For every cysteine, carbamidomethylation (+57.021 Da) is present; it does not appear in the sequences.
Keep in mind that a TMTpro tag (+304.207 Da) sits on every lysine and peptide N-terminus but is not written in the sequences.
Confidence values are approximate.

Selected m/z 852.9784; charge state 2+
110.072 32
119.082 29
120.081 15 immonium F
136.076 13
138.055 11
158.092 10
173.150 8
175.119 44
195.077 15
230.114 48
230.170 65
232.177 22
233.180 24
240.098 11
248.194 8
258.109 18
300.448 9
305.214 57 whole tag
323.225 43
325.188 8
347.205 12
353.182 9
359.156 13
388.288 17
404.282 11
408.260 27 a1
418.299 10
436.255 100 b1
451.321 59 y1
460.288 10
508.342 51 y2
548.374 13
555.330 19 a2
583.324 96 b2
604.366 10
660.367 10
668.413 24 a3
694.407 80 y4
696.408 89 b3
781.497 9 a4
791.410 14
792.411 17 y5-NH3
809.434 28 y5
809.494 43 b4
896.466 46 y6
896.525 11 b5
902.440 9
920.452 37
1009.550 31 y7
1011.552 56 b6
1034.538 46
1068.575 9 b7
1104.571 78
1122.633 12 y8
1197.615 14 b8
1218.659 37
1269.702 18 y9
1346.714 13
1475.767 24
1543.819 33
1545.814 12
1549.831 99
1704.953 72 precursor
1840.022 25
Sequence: MFILSDGEGK (firm)
Modifications: only the fixed ones; Molecular formula: C64[13C]14H127N13[15N]4O22S; Theoretical neutral mass: 1703.9413 Da; Precursor mass error: +0.5 ppm; Bond coverage: 9 of 9; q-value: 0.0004; From protein: Replication protein A 14 kDa subunit (RPA3, P35244); Location: 40-49; Measured neutral mass: 1703.942 Da

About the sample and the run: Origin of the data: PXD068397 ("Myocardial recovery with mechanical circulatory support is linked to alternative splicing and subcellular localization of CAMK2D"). The sample was prepared from Homo sapiens. Cleavage enzyme: trypsin. Run on Q Exactive HF-X. The software merged each recognised isotope cluster into one peak at charge 1.